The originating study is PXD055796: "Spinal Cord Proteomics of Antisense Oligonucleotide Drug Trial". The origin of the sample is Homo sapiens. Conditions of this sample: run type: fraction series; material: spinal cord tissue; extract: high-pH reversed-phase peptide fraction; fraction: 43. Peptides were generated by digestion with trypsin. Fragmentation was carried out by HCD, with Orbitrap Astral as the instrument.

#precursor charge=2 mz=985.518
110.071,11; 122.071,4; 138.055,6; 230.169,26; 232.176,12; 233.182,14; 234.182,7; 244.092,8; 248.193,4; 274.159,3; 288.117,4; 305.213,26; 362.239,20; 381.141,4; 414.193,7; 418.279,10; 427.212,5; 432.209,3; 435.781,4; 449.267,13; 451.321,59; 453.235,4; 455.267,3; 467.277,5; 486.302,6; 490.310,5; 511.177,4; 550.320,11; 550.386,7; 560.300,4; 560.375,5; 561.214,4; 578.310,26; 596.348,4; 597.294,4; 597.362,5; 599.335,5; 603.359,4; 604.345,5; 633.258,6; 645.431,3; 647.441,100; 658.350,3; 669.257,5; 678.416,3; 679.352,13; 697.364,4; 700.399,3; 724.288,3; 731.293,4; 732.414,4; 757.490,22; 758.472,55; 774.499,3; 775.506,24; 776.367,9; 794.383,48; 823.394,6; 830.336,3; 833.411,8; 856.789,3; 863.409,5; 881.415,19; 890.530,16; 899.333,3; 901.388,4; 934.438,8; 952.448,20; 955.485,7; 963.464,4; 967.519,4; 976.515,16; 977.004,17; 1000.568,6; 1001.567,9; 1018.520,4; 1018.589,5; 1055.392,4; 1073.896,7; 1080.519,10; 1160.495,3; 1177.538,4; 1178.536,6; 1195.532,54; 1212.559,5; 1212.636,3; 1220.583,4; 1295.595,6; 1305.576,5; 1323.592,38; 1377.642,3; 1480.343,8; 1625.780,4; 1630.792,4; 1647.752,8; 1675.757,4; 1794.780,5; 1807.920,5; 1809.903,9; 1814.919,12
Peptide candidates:
  [+304.2071]-GSETDSAQDQPVK[+304.2071] (confident, 99%)
PTMs: a TMTpro tag on the N-terminus and a TMTpro tag on K13
Chemical formula: C70[13C]14H138N18[15N]4O31
Calculated mass: 1969.0249 Da
Cleavages seen: 12 of 12
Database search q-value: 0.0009
Source protein: Glycylpeptide N-tetradecanoyltransferase 1 (NMT1, P30419)
Species: Homo sapiens
Precursor neutral mass: 1969.021 Da
Stretches of unproven order: none
Peak labels: 244.092 -> int(QD); 305.213 -> intact tag; 362.239 -> b1; 449.267 -> b2; 451.321 -> y1; 550.320 -> a3; 550.386 -> y2; 560.300 -> b3-H2O; 578.310 -> b3; 647.441 -> y3; 679.352 -> b4; 757.490 -> y4-H2O; 758.472 -> y4-NH3; 775.506 -> y4; 776.367 -> b5-H2O; 794.383 -> b5; 863.409 -> b6-H2O; 881.415 -> b6; 890.530 -> y5; 934.438 -> b7-H2O; 952.448 -> b7; 976.515 -> precursor-H2O²⁺; 977.004 -> precursor-NH3²⁺; 1000.568 -> y6-H2O; 1001.567 -> y6-NH3; 1018.589 -> y6; 1080.519 -> b8; 1177.538 -> b9-H2O; 1178.536 -> b9-NH3; 1195.532 -> b9; 1295.595 -> a10; 1305.576 -> b10-H2O; 1323.592 -> b10